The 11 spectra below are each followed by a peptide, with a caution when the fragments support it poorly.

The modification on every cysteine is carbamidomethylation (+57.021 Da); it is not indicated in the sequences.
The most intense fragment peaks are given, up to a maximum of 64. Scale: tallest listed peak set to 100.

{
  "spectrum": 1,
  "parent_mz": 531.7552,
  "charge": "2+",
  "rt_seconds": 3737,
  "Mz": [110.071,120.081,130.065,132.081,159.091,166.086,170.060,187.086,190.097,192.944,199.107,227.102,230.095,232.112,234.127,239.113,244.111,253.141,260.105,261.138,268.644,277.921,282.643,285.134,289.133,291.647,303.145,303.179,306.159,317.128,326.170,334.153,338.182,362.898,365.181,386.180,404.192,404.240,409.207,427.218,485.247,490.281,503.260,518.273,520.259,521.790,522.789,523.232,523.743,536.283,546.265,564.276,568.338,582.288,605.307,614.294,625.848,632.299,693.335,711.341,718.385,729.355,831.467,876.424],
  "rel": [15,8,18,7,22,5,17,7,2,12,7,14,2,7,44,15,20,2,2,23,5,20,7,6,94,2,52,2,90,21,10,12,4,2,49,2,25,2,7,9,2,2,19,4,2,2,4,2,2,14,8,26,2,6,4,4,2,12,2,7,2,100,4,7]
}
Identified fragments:
- 166.086: y_1
- 303.145: y_2
- 404.192: y_3
- 503.260: y_4
- 632.299: y_5
- 729.355: y_6
- 365.181: y_6^2+
- 876.424: y_7
- 334.153: b_2
- 285.134: y_2-H2O
- 386.180: y_3-H2O
- 485.247: y_4-H2O
- 614.294: y_5-H2O
- 711.341: y_6-H2O
- 306.159: a_2
- 199.107: int PE-CO
- 227.102: int PE
- 239.113: int TH
- 326.170: int PEV
- 338.182: int VTH
- 427.218: int PEVT
- 564.276: int PEVTH
- 110.071: imm H
- 120.081: imm F
- 159.091: imm W
Best hit: WFPEVTHF
Conf.: confident, 99%
PTMs: none | Calculated mass: 1061.4971 Da | Cleavages seen: 7 of 7 | Protein's organism: Homo sapiens

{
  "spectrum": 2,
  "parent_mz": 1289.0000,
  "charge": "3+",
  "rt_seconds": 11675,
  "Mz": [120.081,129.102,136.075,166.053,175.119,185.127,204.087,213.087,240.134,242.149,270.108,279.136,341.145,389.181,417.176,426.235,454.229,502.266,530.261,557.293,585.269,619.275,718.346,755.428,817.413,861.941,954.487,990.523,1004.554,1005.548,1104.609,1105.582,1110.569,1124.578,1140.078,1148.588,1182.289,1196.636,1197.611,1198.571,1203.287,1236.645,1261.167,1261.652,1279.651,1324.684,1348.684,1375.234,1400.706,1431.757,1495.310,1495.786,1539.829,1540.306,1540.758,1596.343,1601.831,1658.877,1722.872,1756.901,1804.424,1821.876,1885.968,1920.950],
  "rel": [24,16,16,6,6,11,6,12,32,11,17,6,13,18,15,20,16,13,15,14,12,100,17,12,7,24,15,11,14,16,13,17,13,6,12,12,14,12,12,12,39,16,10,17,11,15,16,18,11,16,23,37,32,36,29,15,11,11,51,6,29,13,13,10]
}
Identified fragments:
- 166.053: y_1
- 279.136: y_2
- 619.275: y_5
- 718.346: y_6
- 817.413: y_7
- 954.487: y_8
- 1124.578: y_10
- 1400.706: y_12
- 1722.872: y_15
- 861.941: y_15^2+
- 1140.078: y_21^2+
- 1196.636: y_22^2+
- 1324.684: y_24^2+
- 1375.234: y_25^2+
- 1431.757: y_26^2+
- 1539.829: y_28^2+
- 1596.343: y_29^2+
- 1804.424: y_33^2+
- 1203.287: y_33^3+
- 389.181: y_3-H2O
- 1658.877: y_15-CH4SO
- 240.134: b_3-H2O
- 185.127: int LA
- 213.087: int PD
- 242.149: int QL
- 270.108: int PDG
- 341.145: int PDQ
- 417.176: int PDGF
- 454.229: int PDQL
- 502.266: int PQYI
- 530.261: int PDGFL
- 120.081: imm F
- 136.075: imm Y
Best hit: ASVPDGFLSELTQQLAQATGKPPQYIAVHVVPDQLM[Oxidation]
Conf.: probable, 90%
PTMs: oxidation on M36 | Calculated mass: 3863.9768 Da | Cleavages seen: 17 of 35 | Protein's organism: Homo sapiens

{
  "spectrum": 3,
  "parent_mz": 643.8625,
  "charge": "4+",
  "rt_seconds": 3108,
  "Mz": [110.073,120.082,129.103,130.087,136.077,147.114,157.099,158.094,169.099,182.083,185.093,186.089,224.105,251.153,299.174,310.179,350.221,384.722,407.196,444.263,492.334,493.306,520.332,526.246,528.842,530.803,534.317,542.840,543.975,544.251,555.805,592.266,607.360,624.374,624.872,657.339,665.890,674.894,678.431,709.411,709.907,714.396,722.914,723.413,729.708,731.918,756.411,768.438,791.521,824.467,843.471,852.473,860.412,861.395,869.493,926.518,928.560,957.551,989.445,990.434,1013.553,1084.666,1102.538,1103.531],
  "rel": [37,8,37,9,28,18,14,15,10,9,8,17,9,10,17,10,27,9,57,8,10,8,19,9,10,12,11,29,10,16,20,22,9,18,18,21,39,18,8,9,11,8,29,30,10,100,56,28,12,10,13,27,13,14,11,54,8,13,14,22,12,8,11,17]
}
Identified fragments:
- 182.083: y_1
- 407.196: y_4
- 544.251: y_5
- 657.339: y_6
- 756.411: y_7
- 869.493: y_8
- 926.518: y_9
- 1013.553: y_10
- 555.805: y_11^2+
- 678.431: b_6
- 791.521: b_7
- 493.306: b_9^2+
- 1084.666: b_10
- 542.840: b_10^2+
- 624.374: b_11^2+
- 674.894: b_12^2+
- 731.918: b_13^2+
- 852.473: b_16^2+
- 665.890: b_12-H2O^2+
- 722.914: b_13-H2O^2+
- 723.413: b_13-NH3^2+
- 843.471: b_16-H2O^2+
- 129.103: int GV-CO
- 157.099: int GV
- 169.099: int PA
- 185.093: int PS
- 251.153: int LH
- 350.221: int VLH
- 110.073: imm H
- 136.077: imm Y
- 624.872: b_11^2+ M+1
Best hit: KLSVLHIHGVYTNPSGIVLHPAGY
Conf.: confident, 99%
PTMs: none | Calculated mass: 2571.3962 Da | Cleavages seen: 15 of 23 | Protein's organism: Homo sapiens

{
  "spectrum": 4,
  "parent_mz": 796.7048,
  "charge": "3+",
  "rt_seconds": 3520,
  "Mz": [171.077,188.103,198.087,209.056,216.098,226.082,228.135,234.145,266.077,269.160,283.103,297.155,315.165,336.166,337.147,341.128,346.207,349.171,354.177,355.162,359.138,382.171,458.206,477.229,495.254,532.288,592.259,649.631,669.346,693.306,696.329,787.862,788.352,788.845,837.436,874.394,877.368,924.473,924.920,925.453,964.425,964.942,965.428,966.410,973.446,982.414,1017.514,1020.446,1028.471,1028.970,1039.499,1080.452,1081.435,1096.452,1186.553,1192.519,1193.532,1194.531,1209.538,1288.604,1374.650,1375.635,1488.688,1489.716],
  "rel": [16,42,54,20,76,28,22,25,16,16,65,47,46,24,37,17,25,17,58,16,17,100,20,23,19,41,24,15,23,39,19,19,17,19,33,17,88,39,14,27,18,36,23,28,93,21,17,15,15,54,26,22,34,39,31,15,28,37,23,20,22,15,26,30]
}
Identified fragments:
- 346.207: y_3
- 532.288: y_4
- 669.346: y_5
- 837.436: y_7
- 924.473: y_8
- 1039.499: y_9
- 1186.553: y_10
- 1374.650: y_12
- 1488.688: y_13
- 874.394: y_15^2+
- 924.920: y_16^2+
- 973.446: y_17^2+
- 216.098: b_2
- 315.165: b_3
- 964.942: y_17-NH3^2+
- 1028.471: y_18-H2O^2+
- 1028.970: y_18-NH3^2+
- 198.087: b_2-H2O
- 297.155: b_3-H2O
- 188.103: a_2
- 341.128: int PTC-H2O
- 359.138: int PTC
- 458.206: int PTCV
Best hit: NTVQPTCVNSTFDSPAHWAQK
Conf.: confident, 99%
PTMs: only the fixed ones | Calculated mass: 2387.0964 Da | Cleavages seen: 14 of 20 | Protein's organism: Homo sapiens

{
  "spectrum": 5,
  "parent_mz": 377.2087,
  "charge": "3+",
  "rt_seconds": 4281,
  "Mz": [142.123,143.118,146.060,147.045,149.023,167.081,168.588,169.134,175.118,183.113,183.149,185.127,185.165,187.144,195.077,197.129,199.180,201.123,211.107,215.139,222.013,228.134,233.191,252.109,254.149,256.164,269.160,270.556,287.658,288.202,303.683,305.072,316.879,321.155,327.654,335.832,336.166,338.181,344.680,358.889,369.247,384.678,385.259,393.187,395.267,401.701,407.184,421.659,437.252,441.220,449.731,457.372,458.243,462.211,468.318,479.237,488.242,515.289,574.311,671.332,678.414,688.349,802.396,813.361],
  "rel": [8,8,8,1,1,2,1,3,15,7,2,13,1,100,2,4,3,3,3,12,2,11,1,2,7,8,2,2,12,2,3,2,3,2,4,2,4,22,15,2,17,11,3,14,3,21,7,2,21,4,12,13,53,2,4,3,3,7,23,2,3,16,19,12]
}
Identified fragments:
- 175.118: y_1
- 338.181: y_2
- 437.252: y_3
- 574.311: y_4
- 287.658: y_4^2+
- 688.349: y_5
- 344.680: y_5^2+
- 802.396: y_6
- 401.701: y_6^2+
- 458.243: y_7^2+
- 215.139: b_2
- 321.155: y_2-NH3
- 671.332: y_5-NH3
- 336.166: y_5-NH3^2+
- 393.187: y_6-NH3^2+
- 449.731: y_7-NH3^2+
- 197.129: b_2-H2O
- 187.144: a_2
- 228.134: int LN
- 252.109: int NH
- 479.237: int LNNH
Best hit: TILNNHVYR
Conf.: confident, 99%
PTMs: none | Calculated mass: 1128.6040 Da | Cleavages seen: 7 of 8 | Protein's organism: Homo sapiens

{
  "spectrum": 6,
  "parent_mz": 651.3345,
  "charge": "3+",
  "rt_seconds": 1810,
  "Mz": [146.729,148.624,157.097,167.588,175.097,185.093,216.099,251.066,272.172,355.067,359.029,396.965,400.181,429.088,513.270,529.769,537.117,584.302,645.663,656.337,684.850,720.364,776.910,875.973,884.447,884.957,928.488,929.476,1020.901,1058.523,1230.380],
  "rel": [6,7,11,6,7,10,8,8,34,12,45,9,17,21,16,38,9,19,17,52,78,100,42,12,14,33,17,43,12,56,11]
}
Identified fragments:
- 272.172: y_2
- 929.476: y_9
- 1058.523: y_10
- 529.769: y_10^2+
- 656.337: y_13^2+
- 684.850: y_14^2+
- 720.364: y_15^2+
- 776.910: y_16^2+
- 884.447: y_18^2+
- 185.093: b_2
- 400.181: b_4
- 513.270: b_5
- 584.302: b_6
- 157.097: a_2
- 645.663: precursor-NH3^3+
- 216.099: int SQ
Best hit: PSSQLAGPGVEGGEGTQKPR
Conf.: probable, 90%
PTMs: none | Calculated mass: 1950.9759 Da | Cleavages seen: 8 of 19 | Protein's organism: Homo sapiens

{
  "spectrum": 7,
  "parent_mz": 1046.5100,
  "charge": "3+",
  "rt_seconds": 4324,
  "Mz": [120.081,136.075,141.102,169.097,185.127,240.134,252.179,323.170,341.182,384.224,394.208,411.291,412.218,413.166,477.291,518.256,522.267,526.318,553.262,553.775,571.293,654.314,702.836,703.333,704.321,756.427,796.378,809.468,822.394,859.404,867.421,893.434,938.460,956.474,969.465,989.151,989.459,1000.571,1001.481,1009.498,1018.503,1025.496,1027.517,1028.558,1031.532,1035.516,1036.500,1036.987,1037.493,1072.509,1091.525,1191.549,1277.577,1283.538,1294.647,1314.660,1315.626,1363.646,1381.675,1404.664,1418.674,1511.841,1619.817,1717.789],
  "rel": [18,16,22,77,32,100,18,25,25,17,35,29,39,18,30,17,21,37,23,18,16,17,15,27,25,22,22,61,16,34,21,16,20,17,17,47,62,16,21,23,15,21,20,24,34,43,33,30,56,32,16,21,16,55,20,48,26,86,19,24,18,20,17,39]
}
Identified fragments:
- 1001.481: y_20^2+
- 1363.646: y_28^2+
- 989.151: y_31^3+
- 341.182: b_4
- 412.218: b_5
- 323.170: b_4-H2O
- 394.208: b_5-H2O
- 384.224: a_5
Best hit: TAPAAPAEDAVAAAAAAPSEPSEPSRPSPQ[Deamidated]PKP
Conf.: unlikely, 30%
Next best: TAPAAPAEDAVAAAAAAPSEPSEPSRPSPQPKP picked at isotope +1, unlikely, 30%

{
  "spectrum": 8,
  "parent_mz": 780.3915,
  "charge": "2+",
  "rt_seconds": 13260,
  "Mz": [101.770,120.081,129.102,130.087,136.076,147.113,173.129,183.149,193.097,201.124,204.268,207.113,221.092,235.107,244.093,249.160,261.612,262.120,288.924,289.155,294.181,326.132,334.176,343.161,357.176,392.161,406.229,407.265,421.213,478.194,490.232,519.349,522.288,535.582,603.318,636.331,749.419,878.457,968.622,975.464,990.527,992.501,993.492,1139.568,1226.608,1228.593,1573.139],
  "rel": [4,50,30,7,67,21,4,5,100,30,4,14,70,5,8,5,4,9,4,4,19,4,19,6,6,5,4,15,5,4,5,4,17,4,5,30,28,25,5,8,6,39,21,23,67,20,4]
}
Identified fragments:
- 147.113: y_1
- 294.181: y_2
- 407.265: y_3
- 522.288: y_4
- 636.331: y_5
- 749.419: y_6
- 878.457: y_7
- 992.501: y_8
- 1139.568: y_9
- 1226.608: y_10
- 221.092: b_2
- 334.176: b_3
- 421.213: b_4
- 129.102: y_1-H2O
- 130.087: y_1-NH3
- 975.464: y_8-NH3
- 193.097: a_2
- 173.129: int IS-CO
- 201.124: int IS
- 207.113: int SF-CO
- 235.107: int SF
- 244.093: int NE
- 262.120: int FN
- 343.161: int LND
- 357.176: int NEL
- 478.194: int SFNE
- 490.232: int NDLF
- 120.081: imm F
- 136.076: imm Y
Best hit: GYISFNELNDLFK
Conf.: confident, 99%
PTMs: none | Calculated mass: 1558.7668 Da | Cleavages seen: 11 of 12 | Protein's organism: Homo sapiens

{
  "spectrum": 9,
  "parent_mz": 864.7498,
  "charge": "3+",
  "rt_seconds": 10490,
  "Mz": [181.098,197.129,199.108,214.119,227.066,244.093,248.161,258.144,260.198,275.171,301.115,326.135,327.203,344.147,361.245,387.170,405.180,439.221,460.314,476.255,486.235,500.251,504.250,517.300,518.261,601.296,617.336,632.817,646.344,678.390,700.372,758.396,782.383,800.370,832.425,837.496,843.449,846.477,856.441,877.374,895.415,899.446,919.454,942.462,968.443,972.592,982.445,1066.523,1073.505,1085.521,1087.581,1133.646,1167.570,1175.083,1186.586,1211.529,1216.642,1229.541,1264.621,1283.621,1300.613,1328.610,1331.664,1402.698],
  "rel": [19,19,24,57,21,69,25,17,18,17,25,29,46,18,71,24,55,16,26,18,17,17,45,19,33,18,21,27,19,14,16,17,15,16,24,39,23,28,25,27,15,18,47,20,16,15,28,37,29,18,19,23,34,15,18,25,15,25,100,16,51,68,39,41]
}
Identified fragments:
- 275.171: y_2
- 517.300: y_4
- 646.344: y_5
- 832.425: y_6
- 919.454: y_7
- 1066.523: y_8
- 1167.570: y_9
- 1264.621: y_10
- 632.817: y_10^2+
- 1175.083: y_21^2+
- 244.093: b_2
- 301.115: b_3
- 1229.541: b_12
- 1328.610: b_13
- 258.144: y_2-NH3
- 227.066: b_2-NH3
- 1211.529: b_12-H2O
- 1300.613: a_13
- 486.235: int AERE
Best hit: N[Deamidated]QGEGAAEREVSVPTFSWEEIQK
Conf.: likely, 70%
Next best: NQ[Deamidated]GEGAAEREVSVPTFSWEEIQK, unlikely, 30%
Protein's organism: Homo sapiens

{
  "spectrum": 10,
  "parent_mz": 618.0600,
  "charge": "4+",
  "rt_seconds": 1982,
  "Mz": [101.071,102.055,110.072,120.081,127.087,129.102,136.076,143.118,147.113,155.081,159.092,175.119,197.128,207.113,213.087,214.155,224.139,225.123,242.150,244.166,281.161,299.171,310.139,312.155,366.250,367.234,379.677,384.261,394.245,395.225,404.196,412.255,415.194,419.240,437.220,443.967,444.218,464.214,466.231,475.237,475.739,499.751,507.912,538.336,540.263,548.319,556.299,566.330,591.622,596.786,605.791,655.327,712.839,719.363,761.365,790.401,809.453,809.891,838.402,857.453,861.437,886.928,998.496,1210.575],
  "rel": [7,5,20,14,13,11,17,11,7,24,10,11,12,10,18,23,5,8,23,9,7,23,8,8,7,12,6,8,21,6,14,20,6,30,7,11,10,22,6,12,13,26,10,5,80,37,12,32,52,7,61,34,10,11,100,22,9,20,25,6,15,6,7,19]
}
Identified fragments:
- 175.119: y_1
- 419.240: y_3
- 556.299: y_4
- 719.363: y_5
- 790.401: y_6
- 861.437: y_7
- 998.496: y_8
- 499.751: y_8^2+
- 1210.575: y_10
- 605.791: y_10^2+
- 404.196: y_10^3+
- 655.327: y_11^2+
- 437.220: y_11^3+
- 712.839: y_12^2+
- 761.365: y_13^2+
- 507.912: y_13^3+
- 809.891: y_14^2+
- 540.263: y_14^3+
- 838.402: y_15^2+
- 886.928: y_16^2+
- 591.622: y_16^3+
- 596.786: y_10-H2O^2+
- 102.055: a_1
- 127.087: int PG-CO
- 155.081: int PG
- 197.128: int VP
- 213.087: int PD
- 214.155: int QL-CO
- 242.150: int QL
- 299.171: int QLG
- 310.139: int PPD
- 312.155: int PDV
- 412.255: int QLGL
- 464.214: int PGPPD
- 101.071: imm Q
- 110.072: imm H
- 120.081: imm F
- 136.076: imm Y
Best hit: [Acetyl]-SRQLGLPGPPDVPDHAAYHPFR
Conf.: probable, 90%
PTMs: acetylation on the N-terminus | Calculated mass: 2468.2349 Da | Cleavages seen: 14 of 21 | Protein's organism: Homo sapiens

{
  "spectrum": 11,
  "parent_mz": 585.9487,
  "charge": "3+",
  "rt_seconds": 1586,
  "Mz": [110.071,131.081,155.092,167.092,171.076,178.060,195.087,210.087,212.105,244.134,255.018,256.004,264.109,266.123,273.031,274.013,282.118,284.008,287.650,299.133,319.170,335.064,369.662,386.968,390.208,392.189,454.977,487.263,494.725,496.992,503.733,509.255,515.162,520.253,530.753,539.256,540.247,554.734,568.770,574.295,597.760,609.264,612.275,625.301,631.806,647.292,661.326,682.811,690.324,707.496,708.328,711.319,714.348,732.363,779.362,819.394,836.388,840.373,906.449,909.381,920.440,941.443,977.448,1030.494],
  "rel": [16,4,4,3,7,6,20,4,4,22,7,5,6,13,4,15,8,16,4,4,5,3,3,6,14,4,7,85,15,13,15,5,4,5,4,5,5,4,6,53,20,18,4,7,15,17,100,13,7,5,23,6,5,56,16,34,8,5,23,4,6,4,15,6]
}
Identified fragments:
- 319.170: y_3
- 390.208: y_4
- 487.263: y_5
- 244.134: y_5^2+
- 574.295: y_6
- 287.650: y_6^2+
- 661.326: y_7
- 732.363: y_8
- 819.394: y_9
- 920.440: y_10
- 977.448: y_11
- 195.087: b_2
- 282.118: b_3
- 609.264: b_6
- 708.328: b_7
- 779.362: b_8
- 836.388: b_9
- 714.348: y_8-H2O
- 1030.494: y_12-H2O
- 264.109: b_3-H2O
- 690.324: b_7-H2O
- 503.733: b_11-H2O^2+
- 539.256: b_12-H2O^2+
- 167.092: a_2
- 110.071: imm H
Best hit: GHSPTEVAGTSASSPAGSR
Conf.: confident, 99%
PTMs: none | Calculated mass: 1754.8184 Da | Cleavages seen: 13 of 18 | Protein's organism: Homo sapiens

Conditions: The biological material was derived from Homo sapiens. Fragmentation = HCD.